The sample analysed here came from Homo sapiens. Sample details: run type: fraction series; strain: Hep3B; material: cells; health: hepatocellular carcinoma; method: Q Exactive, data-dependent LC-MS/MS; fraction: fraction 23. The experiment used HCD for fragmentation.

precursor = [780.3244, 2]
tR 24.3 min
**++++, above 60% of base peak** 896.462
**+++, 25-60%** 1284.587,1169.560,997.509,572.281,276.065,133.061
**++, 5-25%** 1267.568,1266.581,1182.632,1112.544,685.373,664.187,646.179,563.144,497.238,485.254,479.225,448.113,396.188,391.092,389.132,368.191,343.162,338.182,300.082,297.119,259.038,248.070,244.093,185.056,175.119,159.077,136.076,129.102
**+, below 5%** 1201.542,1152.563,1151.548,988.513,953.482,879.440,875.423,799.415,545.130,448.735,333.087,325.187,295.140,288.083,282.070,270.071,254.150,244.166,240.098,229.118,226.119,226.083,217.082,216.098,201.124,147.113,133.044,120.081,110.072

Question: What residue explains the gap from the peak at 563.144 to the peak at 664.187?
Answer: Gap 101.043: threonine (T), residue mass 101.048.

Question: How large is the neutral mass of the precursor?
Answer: Applying (m/z − 1.00728) × 2 yields 1558.634 Da.

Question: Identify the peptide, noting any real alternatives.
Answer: DC(cam)N(deam)GDTPNLSFYR (0.99)

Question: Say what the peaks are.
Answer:
immonium F 120.08
immonium C(cam) 133.04
immonium Y 136.08
y1 175.12
internal-LS 201.12
internal-DT 217.08
a2 248.07
b2 276.07
internal-N(deam)GD 288.08
internal-PNL 325.19
internal-C(cam)N(deam)G 333.09
y2 338.18
internal-N(deam)GDT 389.13
b3 391.09
b4 448.11
y7++ 448.74
y3 485.25
b5-H2O 545.13
b5 563.14
y4 572.28
b6-H2O 646.18
b6 664.19
y5 685.37
y6 799.42
y7-NH3 879.44
y7 896.46
y8 997.51
y9 1112.54
y10-H2O 1151.55
y10 1169.56
y11-H2O 1266.58
y11-NH3 1267.57
y11 1284.59

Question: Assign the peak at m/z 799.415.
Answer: m/z: 799.415 | Ion: y6 | Description: the last 6 residues (NLSFYR), charge 1+

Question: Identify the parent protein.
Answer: Opioid growth factor receptor (OGFR, Q9NZT2), residues 86 to 98.

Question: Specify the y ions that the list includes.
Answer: y1, y2, y3, y4, y5, y6, y7, y8, y9, y10 and y11.